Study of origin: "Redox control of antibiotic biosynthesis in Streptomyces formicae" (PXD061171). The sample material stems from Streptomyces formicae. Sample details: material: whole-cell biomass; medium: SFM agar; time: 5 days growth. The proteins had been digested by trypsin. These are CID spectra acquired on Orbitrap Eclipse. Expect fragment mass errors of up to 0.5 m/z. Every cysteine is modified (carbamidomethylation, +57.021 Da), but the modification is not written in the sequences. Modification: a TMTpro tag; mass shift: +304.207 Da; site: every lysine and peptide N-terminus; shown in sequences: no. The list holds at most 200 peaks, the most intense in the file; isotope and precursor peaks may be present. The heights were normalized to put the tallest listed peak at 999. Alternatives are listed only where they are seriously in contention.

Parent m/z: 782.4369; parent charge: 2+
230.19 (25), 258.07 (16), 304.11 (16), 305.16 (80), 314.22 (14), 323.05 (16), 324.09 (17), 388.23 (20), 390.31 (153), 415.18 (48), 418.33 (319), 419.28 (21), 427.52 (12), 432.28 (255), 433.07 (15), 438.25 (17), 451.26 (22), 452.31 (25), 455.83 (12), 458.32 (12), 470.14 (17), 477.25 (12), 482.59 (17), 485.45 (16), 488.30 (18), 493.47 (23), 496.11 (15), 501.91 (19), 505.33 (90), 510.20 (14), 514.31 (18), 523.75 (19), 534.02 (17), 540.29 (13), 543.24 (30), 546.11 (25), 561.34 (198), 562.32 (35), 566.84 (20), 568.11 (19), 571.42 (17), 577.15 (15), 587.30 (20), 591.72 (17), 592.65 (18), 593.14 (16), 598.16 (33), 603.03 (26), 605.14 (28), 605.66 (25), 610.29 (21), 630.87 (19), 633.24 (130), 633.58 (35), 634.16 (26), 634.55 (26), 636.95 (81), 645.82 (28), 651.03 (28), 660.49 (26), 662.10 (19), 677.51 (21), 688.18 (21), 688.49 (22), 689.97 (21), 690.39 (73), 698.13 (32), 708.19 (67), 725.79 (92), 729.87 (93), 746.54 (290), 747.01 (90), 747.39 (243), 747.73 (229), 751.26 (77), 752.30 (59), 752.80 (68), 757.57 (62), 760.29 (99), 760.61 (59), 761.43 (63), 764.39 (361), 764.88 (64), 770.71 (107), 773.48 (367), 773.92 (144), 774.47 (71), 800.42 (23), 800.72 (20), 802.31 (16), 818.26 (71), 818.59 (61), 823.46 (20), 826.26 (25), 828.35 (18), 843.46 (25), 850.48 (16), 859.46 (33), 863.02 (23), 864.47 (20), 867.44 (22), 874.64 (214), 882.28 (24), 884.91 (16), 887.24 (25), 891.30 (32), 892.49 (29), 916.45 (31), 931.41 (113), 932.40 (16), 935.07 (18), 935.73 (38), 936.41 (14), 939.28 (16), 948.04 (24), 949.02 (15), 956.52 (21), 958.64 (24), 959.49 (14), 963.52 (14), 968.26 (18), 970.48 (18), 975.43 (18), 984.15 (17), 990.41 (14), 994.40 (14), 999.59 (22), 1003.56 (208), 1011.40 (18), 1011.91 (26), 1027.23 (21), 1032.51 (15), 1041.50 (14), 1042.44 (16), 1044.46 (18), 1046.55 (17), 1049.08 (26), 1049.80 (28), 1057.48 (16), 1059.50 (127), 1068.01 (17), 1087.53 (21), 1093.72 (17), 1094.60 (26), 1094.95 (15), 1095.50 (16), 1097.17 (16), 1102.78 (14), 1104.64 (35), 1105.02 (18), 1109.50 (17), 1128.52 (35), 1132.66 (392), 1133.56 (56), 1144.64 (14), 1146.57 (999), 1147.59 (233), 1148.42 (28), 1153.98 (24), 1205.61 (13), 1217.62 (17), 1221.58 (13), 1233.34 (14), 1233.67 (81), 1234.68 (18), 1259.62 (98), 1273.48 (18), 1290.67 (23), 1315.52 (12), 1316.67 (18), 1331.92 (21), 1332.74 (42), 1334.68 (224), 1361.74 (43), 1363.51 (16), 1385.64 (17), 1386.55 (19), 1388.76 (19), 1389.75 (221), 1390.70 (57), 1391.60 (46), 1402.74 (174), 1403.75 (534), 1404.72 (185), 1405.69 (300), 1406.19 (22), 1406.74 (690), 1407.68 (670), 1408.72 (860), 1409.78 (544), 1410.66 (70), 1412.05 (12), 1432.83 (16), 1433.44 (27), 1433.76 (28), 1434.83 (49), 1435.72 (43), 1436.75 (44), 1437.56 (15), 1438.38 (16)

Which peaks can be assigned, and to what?
432.28 y4, 561.34 y5 +E, 690.39 y6 +E, 931.41 y8 +LQ, 1059.50 y9 +Q, 1146.57 y10 +S, 418.33 b1 +I, 505.33 b2 +S, 746.54 b4 +QL, 874.64 b5 +Q, 1003.56 b6 +E, 1132.66 b7 +E, 1233.67 b8 +T, 1290.67 b9 +G, 1389.75 b10 +V, 543.24 y5-H2O, 800.42 y7-H2O, 1128.52 y10-H2O, 390.31 a1, 1104.64 a7, 1361.74 a10, 773.48 prec-H2O++, 419.28 b1 iso1, 562.32 y5 iso1, 932.40 y8 iso1, 1133.56 b7 iso1, 1147.59 y10 iso1, 1234.68 b8 iso1, 1390.70 b10 iso1

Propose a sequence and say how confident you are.
ISQLQEETGVR
Posterior probability: 99%
Other contenders: nothing close